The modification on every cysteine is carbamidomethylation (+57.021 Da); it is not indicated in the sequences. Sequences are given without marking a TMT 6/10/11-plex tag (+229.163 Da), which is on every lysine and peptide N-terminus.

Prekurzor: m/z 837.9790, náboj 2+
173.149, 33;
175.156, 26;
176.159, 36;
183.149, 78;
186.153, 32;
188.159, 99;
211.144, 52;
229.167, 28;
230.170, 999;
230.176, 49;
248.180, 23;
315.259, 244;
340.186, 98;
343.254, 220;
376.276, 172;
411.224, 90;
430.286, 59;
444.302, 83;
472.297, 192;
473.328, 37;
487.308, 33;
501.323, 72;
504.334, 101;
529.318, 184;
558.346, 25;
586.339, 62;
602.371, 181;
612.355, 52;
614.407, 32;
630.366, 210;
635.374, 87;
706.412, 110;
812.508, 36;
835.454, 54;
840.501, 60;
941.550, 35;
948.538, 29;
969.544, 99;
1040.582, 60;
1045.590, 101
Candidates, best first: {"IEGTPLEAMQK": "99%"}
Modifications: only the fixed ones; Elemental formula: C68[13C]8H129N15[15N]2O22S; Error: +0.4 ppm; Matched intensity: 87%; Bonds covered: 10 of 10; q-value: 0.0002; Observed mass: 1673.943 Da
Identified fragments:
internal PL-28	183.149
internal PL	211.144
intact tag	230.170
a1	315.259
internal PLE	340.186
b1	343.254
y1	376.276
internal PLEA	411.224
a2	444.302
b2	472.297
y2-17	487.308
a3	501.323
y2	504.334
b3	529.318
a4	602.371
b4-18	612.355
b4	630.366
y3	635.374
y4	706.412
a6	812.508
y5	835.454
b6	840.501
a7	941.550
y6	948.538
b7	969.544
b8	1040.582
y7	1045.590

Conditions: The biological material was derived from Rattus norvegicus. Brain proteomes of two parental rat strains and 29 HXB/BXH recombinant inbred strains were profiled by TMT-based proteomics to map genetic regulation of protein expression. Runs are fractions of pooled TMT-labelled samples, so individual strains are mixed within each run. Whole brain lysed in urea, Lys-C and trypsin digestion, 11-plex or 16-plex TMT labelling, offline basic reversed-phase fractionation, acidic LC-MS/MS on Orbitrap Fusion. The sample: material: whole brain. Cleavage enzyme: trypsin. Acquisition details: instrument Orbitrap Fusion, fragmentation HCD.